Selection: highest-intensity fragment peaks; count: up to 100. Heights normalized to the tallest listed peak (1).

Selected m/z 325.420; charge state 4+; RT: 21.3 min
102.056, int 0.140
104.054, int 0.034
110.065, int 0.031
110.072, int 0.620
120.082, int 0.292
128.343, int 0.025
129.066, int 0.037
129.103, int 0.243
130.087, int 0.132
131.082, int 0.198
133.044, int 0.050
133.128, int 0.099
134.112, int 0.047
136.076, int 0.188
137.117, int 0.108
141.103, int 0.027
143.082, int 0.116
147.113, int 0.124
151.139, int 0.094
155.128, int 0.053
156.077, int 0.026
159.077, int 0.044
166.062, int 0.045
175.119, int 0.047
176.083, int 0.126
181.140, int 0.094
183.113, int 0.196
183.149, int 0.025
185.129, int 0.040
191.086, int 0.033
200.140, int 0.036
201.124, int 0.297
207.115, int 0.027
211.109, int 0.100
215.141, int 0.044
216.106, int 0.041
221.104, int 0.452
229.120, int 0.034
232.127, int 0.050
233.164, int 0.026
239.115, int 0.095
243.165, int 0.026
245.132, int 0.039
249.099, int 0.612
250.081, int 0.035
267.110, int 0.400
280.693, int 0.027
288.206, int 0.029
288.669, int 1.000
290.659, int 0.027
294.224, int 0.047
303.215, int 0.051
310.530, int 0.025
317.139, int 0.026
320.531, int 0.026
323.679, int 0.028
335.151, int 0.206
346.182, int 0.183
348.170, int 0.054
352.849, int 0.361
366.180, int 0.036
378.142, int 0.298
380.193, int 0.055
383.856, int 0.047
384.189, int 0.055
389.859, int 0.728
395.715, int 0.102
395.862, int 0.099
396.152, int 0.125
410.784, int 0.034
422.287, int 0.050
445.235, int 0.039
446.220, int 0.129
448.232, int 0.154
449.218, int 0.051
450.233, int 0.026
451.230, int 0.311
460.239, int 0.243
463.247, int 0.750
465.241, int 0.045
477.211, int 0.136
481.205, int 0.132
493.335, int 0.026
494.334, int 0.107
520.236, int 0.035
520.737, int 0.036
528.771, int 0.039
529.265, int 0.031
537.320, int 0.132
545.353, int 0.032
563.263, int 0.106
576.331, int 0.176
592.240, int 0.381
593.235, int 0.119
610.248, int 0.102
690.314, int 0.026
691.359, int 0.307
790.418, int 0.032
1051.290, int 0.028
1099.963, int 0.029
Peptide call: LEHEVDLC(+57.02)RK - 99%
Modifications: carbamidomethylation on C8 | Molecular formula: C54H91N17O18S | Explained intensity: 45% | Backbone bonds with an ion: 9 of 9 | Measured neutral mass: 1297.651 Da | Order taken from the database: none
Ions assigned: 147.113 is y1, 303.215 is y2, 463.247 is y3, 232.127 is y3²⁺, 576.331 is y4, 288.669 is y4²⁺, 691.359 is y5, 346.182 is y5²⁺, 790.418 is y6, 395.715 is y6²⁺, 460.239 is y7²⁺, 528.771 is y8²⁺, 352.849 is y8³⁺, 395.862 is y9³⁺, 380.193 is b3, 129.103 is y1-H2O, 130.087 is y1-NH3, 445.235 is y3-H2O, 446.220 is y3-NH3, 451.230 is y7-H2O²⁺, 215.141 is a2, 348.170 is internal-HEV-H2O, 366.180 is internal-HEV, 378.142 is internal-EHE-H2O, 396.152 is internal-EHE, 481.205 is internal-HEVD, 102.056 is E immonium, 110.072 is H immonium, 133.044 is C(cam) immonium

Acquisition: The sample comes from Homo sapiens. Sample details: extract: whole proteome; method: triplex SILAC (light/medium/heavy), basic reversed-phase fractionation, Q Exactive; silac mix: light DMSO, medium lenalidomide 1 uM, heavy lenalidomide 10 uM; fraction: 14. Protease used: trypsin. For these spectra the fragmentation method was HCD.